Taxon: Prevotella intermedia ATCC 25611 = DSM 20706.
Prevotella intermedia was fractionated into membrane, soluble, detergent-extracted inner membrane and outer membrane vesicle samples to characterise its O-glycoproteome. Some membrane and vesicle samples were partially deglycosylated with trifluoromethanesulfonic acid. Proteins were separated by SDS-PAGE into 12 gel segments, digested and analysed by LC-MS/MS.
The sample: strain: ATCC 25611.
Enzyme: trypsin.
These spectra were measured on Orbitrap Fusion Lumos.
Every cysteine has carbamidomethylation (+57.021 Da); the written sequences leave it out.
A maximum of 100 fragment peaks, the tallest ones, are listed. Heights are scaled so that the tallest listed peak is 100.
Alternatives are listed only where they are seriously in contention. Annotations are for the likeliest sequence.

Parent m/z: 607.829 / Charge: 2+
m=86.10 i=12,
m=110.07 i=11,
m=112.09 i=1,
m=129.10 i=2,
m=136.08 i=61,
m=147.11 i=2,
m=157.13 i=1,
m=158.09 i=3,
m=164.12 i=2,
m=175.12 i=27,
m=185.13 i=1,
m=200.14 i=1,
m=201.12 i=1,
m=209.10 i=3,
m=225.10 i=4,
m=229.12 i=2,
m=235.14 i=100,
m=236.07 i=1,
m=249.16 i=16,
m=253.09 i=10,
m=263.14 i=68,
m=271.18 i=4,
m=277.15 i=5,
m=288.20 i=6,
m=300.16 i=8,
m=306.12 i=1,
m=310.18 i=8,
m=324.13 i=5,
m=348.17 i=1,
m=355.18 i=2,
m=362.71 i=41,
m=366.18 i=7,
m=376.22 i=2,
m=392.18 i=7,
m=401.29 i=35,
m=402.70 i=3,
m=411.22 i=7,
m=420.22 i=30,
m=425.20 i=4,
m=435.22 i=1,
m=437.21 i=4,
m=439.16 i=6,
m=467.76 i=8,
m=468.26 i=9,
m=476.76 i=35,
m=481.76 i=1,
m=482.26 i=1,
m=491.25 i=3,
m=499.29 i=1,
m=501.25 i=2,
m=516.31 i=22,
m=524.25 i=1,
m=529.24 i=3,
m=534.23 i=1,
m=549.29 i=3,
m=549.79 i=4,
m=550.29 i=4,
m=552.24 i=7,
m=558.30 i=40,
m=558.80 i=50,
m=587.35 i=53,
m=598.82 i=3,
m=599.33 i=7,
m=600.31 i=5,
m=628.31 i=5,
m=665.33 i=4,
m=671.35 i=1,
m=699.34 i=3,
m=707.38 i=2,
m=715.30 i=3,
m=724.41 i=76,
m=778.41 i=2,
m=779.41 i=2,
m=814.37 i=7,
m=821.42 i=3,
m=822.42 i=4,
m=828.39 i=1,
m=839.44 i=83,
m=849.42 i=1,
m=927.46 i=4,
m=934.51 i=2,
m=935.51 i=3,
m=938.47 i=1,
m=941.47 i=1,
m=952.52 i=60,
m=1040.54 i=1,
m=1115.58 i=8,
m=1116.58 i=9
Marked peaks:
| m/z | ion |
|---|---|
| 86.10 | immonium L/I |
| 110.07 | immonium H |
| 112.09 | immonium R-NH3 |
| 136.08 | immonium Y |
| 158.09 | y1-NH3 |
| 175.12 | y1 |
| 201.12 | int. ID-CO |
| 209.10 | int. HA |
| 225.10 | int. DH-CO |
| 229.12 | int. ID |
| 235.14 | a2 |
| 249.16 | int. YI-CO |
| 253.09 | int. DH |
| 263.14 | b2 |
| 271.18 | y2-NH3 |
| 277.15 | int. YI |
| 288.20 | y2 |
| 300.16 | int. ADI |
| 324.13 | int. DHA |
| 362.71 | y6++ |
| 366.18 | int. IDH |
| 376.22 | b3 |
| 392.18 | int. YID |
| 401.29 | y3 |
| 411.22 | y7-H2O++ |
| 420.22 | y7++ |
| 437.21 | int. IDHA |
| 439.16 | int. DHAD |
| 467.76 | y8-H2O++ |
| 468.26 | y8-H2O++ 13C |
| 476.76 | y8++ |
| 491.25 | b4 |
| 499.29 | y4-NH3 |
| 516.31 | y4 |
| 529.24 | int. YIDH |
| 549.29 | y9-H2O++ |
| 549.79 | y9-H2O++ 13C |
| 550.29 | y9-H2O++ 13C2 |
| 558.30 | y9++ |
| 558.80 | y9++ 13C |
| 587.35 | y5 |
| 598.82 | parent-H2O++ |
| 600.31 | a5 |
| 628.31 | b5 |
| 671.35 | a6 |
| 699.34 | b6 |
| 707.38 | y6-NH3 |
| 724.41 | y6 |
| 814.37 | b7 |
| 821.42 | y7-H2O |
| 822.42 | y7-NH3 |
| 839.44 | y7 |
| 927.46 | b8 |
| 934.51 | y8-H2O |
| 952.52 | y8 |
| 1040.54 | b9 |
| 1115.58 | y9 |
| 1116.58 | y9 13C |
Sequences that fit:
1. VYIDHADILR	0.99
Modified residues: none
Molecular formula: C55H87N15O16
Monoisotopic mass: 1213.6455 Da
Intensity explained: 93%
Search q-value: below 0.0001
Observed mass: 1213.643 Da
Order not fixed by the main ion series: none